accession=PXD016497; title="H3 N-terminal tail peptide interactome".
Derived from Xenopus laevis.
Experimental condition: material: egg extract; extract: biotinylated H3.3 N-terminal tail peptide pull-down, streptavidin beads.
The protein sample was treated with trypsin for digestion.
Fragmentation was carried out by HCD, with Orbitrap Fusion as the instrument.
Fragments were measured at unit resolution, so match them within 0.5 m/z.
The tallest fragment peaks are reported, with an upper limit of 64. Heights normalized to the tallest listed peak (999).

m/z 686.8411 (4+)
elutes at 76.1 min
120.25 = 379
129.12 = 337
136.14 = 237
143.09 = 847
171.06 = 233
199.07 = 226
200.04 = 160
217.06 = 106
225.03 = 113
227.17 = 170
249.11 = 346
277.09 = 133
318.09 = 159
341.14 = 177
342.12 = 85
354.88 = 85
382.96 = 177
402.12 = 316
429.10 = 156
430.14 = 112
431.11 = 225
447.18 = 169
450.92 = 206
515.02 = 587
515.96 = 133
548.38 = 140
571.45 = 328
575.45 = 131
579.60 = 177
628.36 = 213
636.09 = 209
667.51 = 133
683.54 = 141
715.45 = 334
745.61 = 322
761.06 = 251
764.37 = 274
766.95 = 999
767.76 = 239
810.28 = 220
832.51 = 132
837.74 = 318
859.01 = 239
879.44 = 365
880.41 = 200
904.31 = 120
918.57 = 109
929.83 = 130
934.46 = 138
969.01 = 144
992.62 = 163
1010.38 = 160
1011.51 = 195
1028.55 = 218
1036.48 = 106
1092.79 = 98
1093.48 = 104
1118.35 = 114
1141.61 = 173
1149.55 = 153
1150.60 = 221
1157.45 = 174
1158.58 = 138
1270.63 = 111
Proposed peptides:
#1 GIFEPFGRIESIQLM[Oxidation]MDSETGRSK, 80%
#2 GIFEPFGRIESIQLMM[Oxidation]DSETGRSK, 15%
The site of the modification is ambiguous.
Observed mass: 2743.335 Da
Assignments, taking the likeliest candidate:
| m/z | ion |
|---|---|
| 548.38 | y5 |
| 764.37 | y7 |
| 382.96 | y7^2 |
| 879.44 | y8 |
| 1010.38 | y9 |
| 1157.45 | y10 |
| 1270.63 | y11 |
| 766.95 | y20^3 |
| 171.06 | b2 |
| 318.09 | b3 |
| 904.31 | b8 |
| 837.74 | b22^3 |
| 129.12 | y1-H2O |
| 217.06 | y2-NH3 |
| 143.09 | a2 |
| 429.10 | b4-H2O or y4-H2O |
| 447.18 | y4 or b4 |
| 859.01 | y22^3 or b15-H2O^2 |
| 1149.55 | y20^2 or b20^2 |
| 120.25 | F immonium |
| 880.41 | y8+i |
| 1158.58 | y10+i |